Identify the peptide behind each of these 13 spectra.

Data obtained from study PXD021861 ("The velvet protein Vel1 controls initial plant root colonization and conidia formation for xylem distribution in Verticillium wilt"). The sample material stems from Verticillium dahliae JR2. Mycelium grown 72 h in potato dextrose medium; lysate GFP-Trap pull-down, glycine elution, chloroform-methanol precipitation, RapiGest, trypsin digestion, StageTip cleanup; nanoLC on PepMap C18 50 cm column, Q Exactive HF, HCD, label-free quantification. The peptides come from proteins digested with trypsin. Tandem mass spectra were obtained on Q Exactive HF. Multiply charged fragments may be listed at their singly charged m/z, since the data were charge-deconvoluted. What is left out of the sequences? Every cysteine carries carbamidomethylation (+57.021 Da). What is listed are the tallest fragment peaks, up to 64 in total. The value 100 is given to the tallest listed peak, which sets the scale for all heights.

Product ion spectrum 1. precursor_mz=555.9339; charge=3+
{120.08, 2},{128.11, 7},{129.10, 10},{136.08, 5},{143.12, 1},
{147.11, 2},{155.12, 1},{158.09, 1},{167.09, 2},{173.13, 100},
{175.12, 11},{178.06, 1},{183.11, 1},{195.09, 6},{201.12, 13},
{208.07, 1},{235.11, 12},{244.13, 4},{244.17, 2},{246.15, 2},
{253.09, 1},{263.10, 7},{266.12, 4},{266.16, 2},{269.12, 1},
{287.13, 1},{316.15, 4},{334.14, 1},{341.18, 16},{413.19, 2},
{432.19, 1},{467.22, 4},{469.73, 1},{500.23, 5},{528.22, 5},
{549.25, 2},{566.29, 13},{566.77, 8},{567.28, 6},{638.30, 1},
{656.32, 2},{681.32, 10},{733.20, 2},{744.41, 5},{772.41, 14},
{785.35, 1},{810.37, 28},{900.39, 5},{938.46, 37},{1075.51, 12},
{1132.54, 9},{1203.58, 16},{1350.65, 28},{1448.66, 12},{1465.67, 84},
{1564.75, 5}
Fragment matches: 175.12 -> y1, 467.22 -> y3, 566.29 -> y4, 681.32 -> y5, 810.37 -> y6, 938.46 -> y7, 469.73 -> y7++, 1075.51 -> y8, 1132.54 -> y9, 566.77 -> y9++, 1203.58 -> y10, 1350.65 -> y11, 1465.67 -> y12, 1564.75 -> y13, 201.12 -> b2, 316.15 -> b3, 158.09 -> y1-NH3, 287.13 -> y2-NH3, 1448.66 -> y12-NH3, 183.11 -> b2-H2O, 173.13 -> a2, 167.09 -> internal-GH-CO, 195.09 -> internal-GH, 235.11 -> internal-DF-CO, 263.10 -> internal-DF, 266.12 -> internal-AGH, 266.16 -> internal-HK, 334.14 -> internal-DFA, 413.19 -> internal-FAGH, 120.08 -> imm F, 136.08 -> imm Y
Suggested sequence: TVDFAGHKEDVYER - very strong, 99%
Formula: C73H108N20O25
Mass error: +0.3 ppm

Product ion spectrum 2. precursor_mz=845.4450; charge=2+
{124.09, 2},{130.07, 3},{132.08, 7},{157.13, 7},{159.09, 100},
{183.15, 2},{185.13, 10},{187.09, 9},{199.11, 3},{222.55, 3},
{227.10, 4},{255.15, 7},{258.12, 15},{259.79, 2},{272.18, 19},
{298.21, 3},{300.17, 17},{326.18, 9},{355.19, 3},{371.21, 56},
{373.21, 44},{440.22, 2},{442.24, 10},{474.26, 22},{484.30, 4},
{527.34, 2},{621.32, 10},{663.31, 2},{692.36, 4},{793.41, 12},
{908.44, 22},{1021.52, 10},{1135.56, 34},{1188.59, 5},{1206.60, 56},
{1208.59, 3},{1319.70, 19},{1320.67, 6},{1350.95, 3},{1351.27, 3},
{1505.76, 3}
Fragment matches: 373.21 -> y3, 474.26 -> y4, 621.32 -> y5, 692.36 -> y6, 793.41 -> y7, 908.44 -> y8, 1021.52 -> y9, 1135.56 -> y10, 1206.60 -> y11, 1319.70 -> y12, 1505.76 -> y13, 185.13 -> b2, 371.21 -> b3, 484.30 -> b4, 355.19 -> y3-H2O, 1188.59 -> y11-H2O, 157.13 -> a2, 199.11 -> internal-TP, 227.10 -> internal-PE, 258.12 -> internal-AW, 272.18 -> internal-WL-CO, 300.17 -> internal-WL, 442.24 -> internal-AWLA, 159.09 -> imm W
Suggested sequence: IAWLANLDTAFTPEK - very strong, 99%
Formula: C79H120N18O23
Mass error: -1.1 ppm

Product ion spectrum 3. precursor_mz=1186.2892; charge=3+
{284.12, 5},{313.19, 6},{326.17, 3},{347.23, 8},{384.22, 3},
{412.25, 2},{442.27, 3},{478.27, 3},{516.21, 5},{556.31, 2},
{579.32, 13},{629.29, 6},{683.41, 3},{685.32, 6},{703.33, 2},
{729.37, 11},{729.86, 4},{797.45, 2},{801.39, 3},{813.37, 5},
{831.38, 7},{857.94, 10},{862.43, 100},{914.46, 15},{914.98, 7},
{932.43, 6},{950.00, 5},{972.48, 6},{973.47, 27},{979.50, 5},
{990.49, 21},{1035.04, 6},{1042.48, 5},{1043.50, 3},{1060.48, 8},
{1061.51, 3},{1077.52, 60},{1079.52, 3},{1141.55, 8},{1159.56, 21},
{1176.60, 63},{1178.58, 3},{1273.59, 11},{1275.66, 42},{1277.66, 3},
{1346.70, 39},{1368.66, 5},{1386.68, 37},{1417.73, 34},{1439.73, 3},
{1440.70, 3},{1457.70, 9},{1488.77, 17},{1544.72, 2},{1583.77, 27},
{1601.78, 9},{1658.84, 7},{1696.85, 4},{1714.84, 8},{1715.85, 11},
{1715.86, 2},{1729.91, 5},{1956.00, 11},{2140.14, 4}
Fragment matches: 347.23 -> y3, 478.27 -> y4, 579.32 -> y5, 862.43 -> y8, 990.49 -> y9, 1077.52 -> y10, 1176.60 -> y11, 1275.66 -> y12, 1346.70 -> y13, 1417.73 -> y14, 1488.77 -> y15, 1729.91 -> y18, 703.33 -> b7, 831.38 -> b8, 932.43 -> b9, 1060.48 -> b10, 1159.56 -> b11, 1273.59 -> b12, 1386.68 -> b13, 1457.70 -> b14, 1601.78 -> b16, 1714.84 -> b17, 1956.00 -> b20, 2140.14 -> b22, 972.48 -> y9-H2O, 973.47 -> y9-NH3, 326.17 -> b3-H2O, 685.32 -> b7-H2O, 813.37 -> b8-H2O, 1042.48 -> b10-H2O, 1141.55 -> b11-H2O, 1368.66 -> b13-H2O, 1439.73 -> b14-H2O, 1440.70 -> b14-NH3, 1583.77 -> b16-H2O, 1696.85 -> b17-H2O, 284.12 -> internal-PAD, 313.19 -> internal-AGLA, 516.21 -> internal-PADTM, 629.29 -> internal-PADTML, 1715.85 -> b17 13C
Suggested sequence: ETLSSGQQTQVNLASGLIAGLAAAVVSQPADTMLSK - very strong, 99%
Formula: C151H258N42O54S
Mass error: +0.1 ppm

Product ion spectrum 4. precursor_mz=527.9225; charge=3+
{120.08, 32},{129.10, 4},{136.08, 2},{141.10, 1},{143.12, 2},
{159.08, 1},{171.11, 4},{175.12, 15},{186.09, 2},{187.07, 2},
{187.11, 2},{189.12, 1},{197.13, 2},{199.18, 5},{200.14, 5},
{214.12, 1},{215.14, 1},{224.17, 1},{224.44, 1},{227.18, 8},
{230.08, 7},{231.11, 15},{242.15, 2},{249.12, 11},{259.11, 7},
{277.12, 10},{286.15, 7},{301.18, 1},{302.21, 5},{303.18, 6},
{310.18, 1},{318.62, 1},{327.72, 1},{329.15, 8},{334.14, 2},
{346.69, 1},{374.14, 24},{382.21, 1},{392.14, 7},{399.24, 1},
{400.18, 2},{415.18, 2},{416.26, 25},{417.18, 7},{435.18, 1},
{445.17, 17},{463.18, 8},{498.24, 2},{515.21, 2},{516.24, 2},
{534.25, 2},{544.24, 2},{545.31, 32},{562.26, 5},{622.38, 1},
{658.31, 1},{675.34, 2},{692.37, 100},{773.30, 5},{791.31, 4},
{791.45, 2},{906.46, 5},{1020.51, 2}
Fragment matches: 175.12 -> y1, 303.18 -> y2, 416.26 -> y3, 545.31 -> y4, 692.37 -> y5, 346.69 -> y5++, 791.45 -> y6, 906.46 -> y7, 1020.51 -> y8, 277.12 -> b2, 392.14 -> b3, 463.18 -> b4, 562.26 -> b5, 791.31 -> b7, 286.15 -> y2-NH3, 399.24 -> y3-NH3, 675.34 -> y5-NH3, 259.11 -> b2-H2O, 374.14 -> b3-H2O, 445.17 -> b4-H2O, 544.24 -> b5-H2O, 773.30 -> b7-H2O, 249.12 -> a2, 534.25 -> a5, 143.12 -> internal-AV-CO, 159.08 -> internal-DA-CO, 171.11 -> internal-AV, 187.07 -> internal-DA, 214.12 -> internal-VN, 230.08 -> internal-ND, 242.15 -> internal-LQ, 329.15 -> internal-VND, 334.14 -> internal-FDA, 400.18 -> internal-DAVN, 120.08 -> imm F
Suggested sequence: EFDAVNDVFELQR - very strong, 99%
Formula: C70H104N18O24
Mass error: -0.9 ppm

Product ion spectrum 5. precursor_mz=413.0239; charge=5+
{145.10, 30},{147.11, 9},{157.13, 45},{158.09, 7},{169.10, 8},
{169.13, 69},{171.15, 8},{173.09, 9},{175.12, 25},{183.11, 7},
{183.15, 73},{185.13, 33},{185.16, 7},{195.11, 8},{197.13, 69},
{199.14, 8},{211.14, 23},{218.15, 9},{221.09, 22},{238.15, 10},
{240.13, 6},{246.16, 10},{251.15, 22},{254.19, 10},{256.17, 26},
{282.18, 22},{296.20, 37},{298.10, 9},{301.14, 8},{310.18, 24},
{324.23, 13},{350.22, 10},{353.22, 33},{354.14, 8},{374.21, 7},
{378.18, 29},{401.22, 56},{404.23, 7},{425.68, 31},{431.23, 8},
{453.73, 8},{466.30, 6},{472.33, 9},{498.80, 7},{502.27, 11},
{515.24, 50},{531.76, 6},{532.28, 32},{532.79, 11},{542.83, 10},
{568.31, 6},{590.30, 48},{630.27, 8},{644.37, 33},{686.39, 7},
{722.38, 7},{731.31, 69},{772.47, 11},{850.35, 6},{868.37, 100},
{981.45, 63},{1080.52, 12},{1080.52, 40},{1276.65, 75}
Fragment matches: 147.11 -> y1, 218.15 -> y2, 378.18 -> y3, 515.24 -> y4, 630.27 -> y5, 731.31 -> y6, 868.37 -> y7, 981.45 -> y8, 1080.52 -> y9, 590.30 -> y10++, 1276.65 -> y11, 185.13 -> b2, 256.17 -> b3, 353.22 -> b4, 466.30 -> b5, 686.39 -> b7, 850.35 -> y7-H2O, 425.68 -> y7-H2O++, 531.76 -> y9-H2O++, 238.15 -> b3-H2O, 157.13 -> a2, 169.10 -> internal-AP, 169.13 -> internal-VP-CO, 171.15 -> internal-VV-CO, 183.15 -> internal-PI-CO, 197.13 -> internal-VP, 199.14 -> internal-VV, 211.14 -> internal-PI, 221.09 -> internal-YG, 251.15 -> internal-LH, 282.18 -> internal-IAP, 296.20 -> internal-VPV, 298.10 -> internal-HC, 350.22 -> internal-VLH, 354.14 -> internal-HTD, 431.23 -> internal-PIYG
Suggested sequence: AIAPIYGVPVVLHTDHCAK - very strong, 99%
Formula: C94H149N25O25S
Mass error: -2.2 ppm

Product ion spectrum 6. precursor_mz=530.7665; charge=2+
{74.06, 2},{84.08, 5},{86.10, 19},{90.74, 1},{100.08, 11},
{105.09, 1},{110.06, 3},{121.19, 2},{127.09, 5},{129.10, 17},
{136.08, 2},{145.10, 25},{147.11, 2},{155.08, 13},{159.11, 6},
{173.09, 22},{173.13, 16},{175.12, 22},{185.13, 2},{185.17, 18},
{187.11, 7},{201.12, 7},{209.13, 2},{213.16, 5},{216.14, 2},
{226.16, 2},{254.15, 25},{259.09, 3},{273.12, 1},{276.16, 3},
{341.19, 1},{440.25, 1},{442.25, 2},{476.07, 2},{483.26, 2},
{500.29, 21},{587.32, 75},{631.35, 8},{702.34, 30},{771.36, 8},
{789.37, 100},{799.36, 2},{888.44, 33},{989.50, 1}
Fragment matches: 175.12 -> y1, 702.34 -> y6, 989.50 -> y9, 185.13 -> b2, 789.37 -> b8, 254.15 -> b3-H2O, 341.19 -> b4-H2O, 771.36 -> b8-H2O, 86.10 -> imm L/I
Suggested sequence: ALSSLSDDPR - strong, 95%
Formula: C43H73N13O18
Mass error: -1.1 ppm

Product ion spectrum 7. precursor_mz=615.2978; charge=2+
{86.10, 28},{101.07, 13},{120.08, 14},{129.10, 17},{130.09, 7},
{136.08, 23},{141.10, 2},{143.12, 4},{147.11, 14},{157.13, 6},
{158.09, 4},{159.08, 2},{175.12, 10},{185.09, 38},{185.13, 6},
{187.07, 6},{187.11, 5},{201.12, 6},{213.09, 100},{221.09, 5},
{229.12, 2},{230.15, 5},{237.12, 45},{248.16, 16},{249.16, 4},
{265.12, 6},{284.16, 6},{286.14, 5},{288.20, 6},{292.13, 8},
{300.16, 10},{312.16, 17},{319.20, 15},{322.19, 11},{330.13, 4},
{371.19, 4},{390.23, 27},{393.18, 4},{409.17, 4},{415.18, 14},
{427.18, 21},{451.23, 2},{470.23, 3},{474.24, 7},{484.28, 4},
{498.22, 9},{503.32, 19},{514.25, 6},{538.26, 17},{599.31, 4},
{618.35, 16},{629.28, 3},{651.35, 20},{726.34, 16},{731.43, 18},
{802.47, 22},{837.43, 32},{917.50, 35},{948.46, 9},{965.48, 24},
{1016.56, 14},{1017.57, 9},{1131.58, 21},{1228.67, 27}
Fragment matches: 175.12 -> y1, 322.19 -> y2, 451.23 -> y3, 538.26 -> y4, 651.35 -> y5, 837.43 -> y6, 965.48 -> y7, 265.12 -> b2, 393.18 -> b3, 158.09 -> y1-NH3, 948.46 -> y7-NH3, 474.24 -> y7-H2O++, 237.12 -> a2, 86.10 -> imm L/I, 101.07 -> imm Q, 120.08 -> imm F, 136.08 -> imm Y
Suggested sequence: TYQWLSEFR - strong, 90%
Formula: C58H80N14O16
Mass error: -5.4 ppm

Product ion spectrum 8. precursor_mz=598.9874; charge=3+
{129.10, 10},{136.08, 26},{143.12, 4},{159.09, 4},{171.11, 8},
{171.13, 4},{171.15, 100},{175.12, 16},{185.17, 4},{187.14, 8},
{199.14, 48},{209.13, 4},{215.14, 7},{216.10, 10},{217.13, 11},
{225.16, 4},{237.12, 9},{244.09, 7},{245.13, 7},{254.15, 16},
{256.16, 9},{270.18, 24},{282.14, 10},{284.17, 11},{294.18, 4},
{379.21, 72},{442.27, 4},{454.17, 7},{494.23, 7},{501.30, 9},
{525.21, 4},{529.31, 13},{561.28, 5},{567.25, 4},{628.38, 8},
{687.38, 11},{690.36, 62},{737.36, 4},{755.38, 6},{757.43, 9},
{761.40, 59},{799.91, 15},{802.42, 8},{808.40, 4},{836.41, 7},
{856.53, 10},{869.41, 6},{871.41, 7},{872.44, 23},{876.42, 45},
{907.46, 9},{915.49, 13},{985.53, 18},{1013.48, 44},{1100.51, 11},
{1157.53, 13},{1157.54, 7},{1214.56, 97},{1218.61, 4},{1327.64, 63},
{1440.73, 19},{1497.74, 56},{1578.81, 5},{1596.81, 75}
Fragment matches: 175.12 -> y1, 379.21 -> y3, 494.23 -> y4, 690.36 -> y6, 761.40 -> y7, 876.42 -> y8, 1013.48 -> y9, 1100.51 -> y10, 1157.54 -> y11, 1214.56 -> y12, 1327.64 -> y13, 1440.73 -> y14, 1497.74 -> y15, 1596.81 -> y16, 199.14 -> b2, 1578.81 -> y16-H2O, 171.15 -> a2, 143.12 -> internal-GL-CO, 171.11 -> internal-GL, 256.16 -> internal-VVG, 270.18 -> internal-VGL
Suggested sequence: VVVGLLGGSHDAPVDGFR - very strong, 99%
Formula: C80H127N23O24
Mass error: -1.1 ppm

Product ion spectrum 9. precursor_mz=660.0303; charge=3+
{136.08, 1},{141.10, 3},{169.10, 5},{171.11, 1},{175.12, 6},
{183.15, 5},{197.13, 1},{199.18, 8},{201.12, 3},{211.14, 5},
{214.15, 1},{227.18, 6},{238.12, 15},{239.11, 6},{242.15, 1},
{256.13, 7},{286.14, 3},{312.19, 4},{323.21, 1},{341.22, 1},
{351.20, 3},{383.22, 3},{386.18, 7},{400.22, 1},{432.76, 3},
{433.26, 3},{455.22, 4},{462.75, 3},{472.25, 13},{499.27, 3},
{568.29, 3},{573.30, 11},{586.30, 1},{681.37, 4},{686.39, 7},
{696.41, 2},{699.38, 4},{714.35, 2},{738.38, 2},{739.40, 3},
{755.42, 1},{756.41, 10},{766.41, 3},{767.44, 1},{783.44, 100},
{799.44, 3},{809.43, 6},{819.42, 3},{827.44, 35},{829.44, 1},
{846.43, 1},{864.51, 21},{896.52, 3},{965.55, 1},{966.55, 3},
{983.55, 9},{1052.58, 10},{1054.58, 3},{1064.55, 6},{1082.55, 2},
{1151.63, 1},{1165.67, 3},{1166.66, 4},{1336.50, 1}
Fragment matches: 175.12 -> y1, 472.25 -> y4, 573.30 -> y5, 686.39 -> y6, 783.44 -> y7, 896.52 -> y8, 983.55 -> y9, 1151.63 -> y11, 239.11 -> b2, 386.18 -> b3, 499.27 -> b4, 586.30 -> b5, 699.38 -> b6, 756.41 -> b7, 827.44 -> b8, 462.75 -> b9++, 1082.55 -> b11, 455.22 -> y4-NH3, 766.41 -> y7-NH3, 383.22 -> y7-H2O++, 965.55 -> y9-H2O, 568.29 -> b5-H2O, 681.37 -> b6-H2O, 809.43 -> b8-H2O, 1064.55 -> b11-H2O, 1054.58 -> a11, 141.10 -> internal-AP-CO, 169.10 -> internal-AP, 171.11 -> internal-LG, 183.15 -> internal-LP-CO, 201.12 -> internal-LS, 211.14 -> internal-LP, 238.12 -> internal-PAS-H2O, 242.15 -> internal-LGA, 256.13 -> internal-PAS, 312.19 -> internal-PLT
Suggested sequence: THFLSLGAPASLPLTPAER - very strong, 99%
Formula: C90H144N24O26
Mass error: +0.4 ppm

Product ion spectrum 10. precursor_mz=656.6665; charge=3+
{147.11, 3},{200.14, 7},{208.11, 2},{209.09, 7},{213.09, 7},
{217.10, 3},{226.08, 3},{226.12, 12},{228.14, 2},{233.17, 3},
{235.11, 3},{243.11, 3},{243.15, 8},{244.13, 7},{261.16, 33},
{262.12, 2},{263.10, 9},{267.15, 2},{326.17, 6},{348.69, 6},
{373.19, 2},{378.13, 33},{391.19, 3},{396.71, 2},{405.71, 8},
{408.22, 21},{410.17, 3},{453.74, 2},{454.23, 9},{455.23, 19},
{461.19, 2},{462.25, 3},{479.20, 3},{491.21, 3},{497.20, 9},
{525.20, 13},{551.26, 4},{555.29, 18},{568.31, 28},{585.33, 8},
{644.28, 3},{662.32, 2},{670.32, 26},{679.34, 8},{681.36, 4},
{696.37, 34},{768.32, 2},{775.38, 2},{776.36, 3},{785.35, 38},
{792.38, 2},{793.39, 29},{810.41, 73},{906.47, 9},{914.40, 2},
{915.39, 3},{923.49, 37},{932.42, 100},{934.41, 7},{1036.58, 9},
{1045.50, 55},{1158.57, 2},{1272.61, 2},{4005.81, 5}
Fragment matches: 147.11 -> y1, 261.16 -> y2, 408.22 -> y3, 555.29 -> y4, 670.32 -> y5, 785.35 -> y6, 932.42 -> y7, 1045.50 -> y8, 1158.57 -> y9, 1272.61 -> y10, 243.15 -> b2, 455.23 -> b4, 568.31 -> b5, 696.37 -> b6, 348.69 -> b6++, 810.41 -> b7, 405.71 -> b7++, 923.49 -> b8, 462.25 -> b8++, 1036.58 -> b9, 244.13 -> y2-NH3, 391.19 -> y3-NH3, 768.32 -> y6-NH3, 914.40 -> y7-H2O, 915.39 -> y7-NH3, 226.12 -> b2-NH3, 679.34 -> b6-NH3, 793.39 -> b7-NH3, 396.71 -> b7-H2O++, 906.47 -> b8-NH3, 453.74 -> b8-NH3++, 200.14 -> internal-NL-CO, 213.09 -> internal-PD, 228.14 -> internal-NL, 235.11 -> internal-FD-CO, 243.11 -> internal-QN, 262.12 -> internal-FN, 263.10 -> internal-FD, 326.17 -> internal-PDL, 378.13 -> internal-FDD, 410.17 -> internal-DFF, 454.23 -> internal-PDLQ, 491.21 -> internal-LFDD, 525.20 -> internal-FDDF, 681.36 -> internal-PDLQNL
Suggested sequence: KNPDLQNLLFDDFFNK - very strong, 99%
Formula: C91H134N22O27
Mass error: -0.6 ppm

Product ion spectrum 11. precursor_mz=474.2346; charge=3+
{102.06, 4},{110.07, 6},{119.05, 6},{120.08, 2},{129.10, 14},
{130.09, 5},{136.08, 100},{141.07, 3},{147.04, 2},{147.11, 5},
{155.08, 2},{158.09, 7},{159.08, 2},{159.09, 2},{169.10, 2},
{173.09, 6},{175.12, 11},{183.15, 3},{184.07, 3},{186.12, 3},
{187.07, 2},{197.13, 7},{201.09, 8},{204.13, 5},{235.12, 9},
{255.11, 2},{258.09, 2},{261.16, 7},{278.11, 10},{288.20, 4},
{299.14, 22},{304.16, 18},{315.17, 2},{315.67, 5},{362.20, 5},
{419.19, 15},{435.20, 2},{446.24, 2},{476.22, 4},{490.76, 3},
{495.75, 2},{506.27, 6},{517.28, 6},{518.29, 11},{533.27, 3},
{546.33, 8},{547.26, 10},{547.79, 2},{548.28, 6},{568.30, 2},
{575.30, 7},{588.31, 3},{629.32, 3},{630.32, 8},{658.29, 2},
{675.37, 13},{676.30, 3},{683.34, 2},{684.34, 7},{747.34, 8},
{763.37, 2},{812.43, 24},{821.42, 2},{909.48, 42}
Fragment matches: 147.11 -> y1, 204.13 -> y2, 261.16 -> y3, 362.20 -> y4, 546.33 -> y6, 675.37 -> y7, 812.43 -> y8, 909.48 -> y9, 490.76 -> y10++, 547.79 -> y11++, 629.32 -> y12++, 129.10 -> y1-H2O, 130.09 -> y1-NH3, 186.12 -> y2-H2O, 173.09 -> y4-NH3++, 446.24 -> y9-H2O++, 299.14 -> a2, 141.07 -> internal-TG-H2O, 159.08 -> internal-TG, 169.10 -> internal-AP, 201.09 -> internal-EA, 235.12 -> internal-PH, 278.11 -> internal-YN, 435.20 -> internal-APHE, 102.06 -> imm E, 110.07 -> imm H, 136.08 -> imm Y
Suggested sequence: YYNAPHEALTGGK - very strong, 99%
Formula: C64H93N17O20
Mass error: +2.6 ppm

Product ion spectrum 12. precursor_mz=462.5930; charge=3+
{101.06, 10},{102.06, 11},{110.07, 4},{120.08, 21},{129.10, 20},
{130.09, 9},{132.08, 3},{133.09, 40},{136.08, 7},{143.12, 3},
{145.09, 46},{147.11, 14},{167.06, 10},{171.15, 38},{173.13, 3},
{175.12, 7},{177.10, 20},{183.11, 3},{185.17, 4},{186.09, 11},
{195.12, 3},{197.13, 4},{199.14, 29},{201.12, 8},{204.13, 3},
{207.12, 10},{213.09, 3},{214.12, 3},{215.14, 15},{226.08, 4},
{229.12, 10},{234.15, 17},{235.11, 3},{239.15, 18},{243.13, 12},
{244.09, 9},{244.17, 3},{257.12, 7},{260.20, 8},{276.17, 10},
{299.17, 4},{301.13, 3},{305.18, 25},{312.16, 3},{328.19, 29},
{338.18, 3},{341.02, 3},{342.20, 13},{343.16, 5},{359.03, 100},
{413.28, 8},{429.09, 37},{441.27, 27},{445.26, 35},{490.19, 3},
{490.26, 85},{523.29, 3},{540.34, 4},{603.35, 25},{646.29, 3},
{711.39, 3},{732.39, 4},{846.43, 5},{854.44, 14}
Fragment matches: 147.11 -> y1, 234.15 -> y2, 305.18 -> y3, 490.26 -> y5, 603.35 -> y6, 732.39 -> y7, 846.43 -> y8, 199.14 -> b2, 328.19 -> b3, 441.27 -> b4, 540.34 -> b5, 129.10 -> y1-H2O, 130.09 -> y1-NH3, 171.15 -> a2, 413.28 -> a4, 257.12 -> internal-GQA, 299.17 -> internal-LGQ, 342.20 -> internal-VEL, 102.06 -> imm E
Suggested sequence: VVELVNELGQASK - very strong, 99%
Formula: C60H104N16O21
Mass error: +0.7 ppm

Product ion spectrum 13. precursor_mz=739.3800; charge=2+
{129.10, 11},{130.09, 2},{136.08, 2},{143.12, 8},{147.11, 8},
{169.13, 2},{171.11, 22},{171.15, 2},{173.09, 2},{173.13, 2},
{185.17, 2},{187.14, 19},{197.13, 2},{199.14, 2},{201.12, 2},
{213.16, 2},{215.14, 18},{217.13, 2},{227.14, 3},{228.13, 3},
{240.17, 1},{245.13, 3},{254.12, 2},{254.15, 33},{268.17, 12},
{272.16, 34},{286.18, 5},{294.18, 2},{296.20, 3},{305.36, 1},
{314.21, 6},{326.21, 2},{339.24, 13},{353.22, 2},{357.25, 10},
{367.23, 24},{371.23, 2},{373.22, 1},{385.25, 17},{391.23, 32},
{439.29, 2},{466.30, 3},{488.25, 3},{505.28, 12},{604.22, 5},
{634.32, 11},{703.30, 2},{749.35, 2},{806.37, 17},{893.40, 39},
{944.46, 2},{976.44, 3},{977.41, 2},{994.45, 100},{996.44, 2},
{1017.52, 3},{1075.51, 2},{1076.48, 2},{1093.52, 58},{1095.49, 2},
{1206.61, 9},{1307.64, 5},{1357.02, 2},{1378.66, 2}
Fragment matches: 147.11 -> y1, 294.18 -> y2, 391.23 -> y3, 505.28 -> y4, 634.32 -> y5, 749.35 -> y6, 806.37 -> y7, 893.40 -> y8, 994.45 -> y9, 1093.52 -> y10, 1206.61 -> y11, 171.11 -> b2, 272.16 -> b3, 385.25 -> b4, 129.10 -> y1-H2O, 130.09 -> y1-NH3, 488.25 -> y4-NH3, 976.44 -> y9-H2O, 1075.51 -> y10-H2O, 1076.48 -> y10-NH3, 254.15 -> b3-H2O, 367.23 -> b4-H2O, 466.30 -> b5-H2O, 143.12 -> a2, 357.25 -> a4, 173.09 -> internal-AT, 173.13 -> internal-VT-CO, 185.17 -> internal-LV-CO, 187.14 -> internal-TL-CO, 197.13 -> internal-TL-H2O, 201.12 -> internal-VT, 213.16 -> internal-LV, 215.14 -> internal-TL, 217.13 -> internal-PF-CO, 245.13 -> internal-PF, 268.17 -> internal-ATL-H2O, 286.18 -> internal-ATL, 296.20 -> internal-TLV-H2O, 314.21 -> internal-TLV
Suggested sequence: VATLVTSGDENPFK - very strong, 99%
Formula: C65H104N16O23
Mass error: -0.4 ppm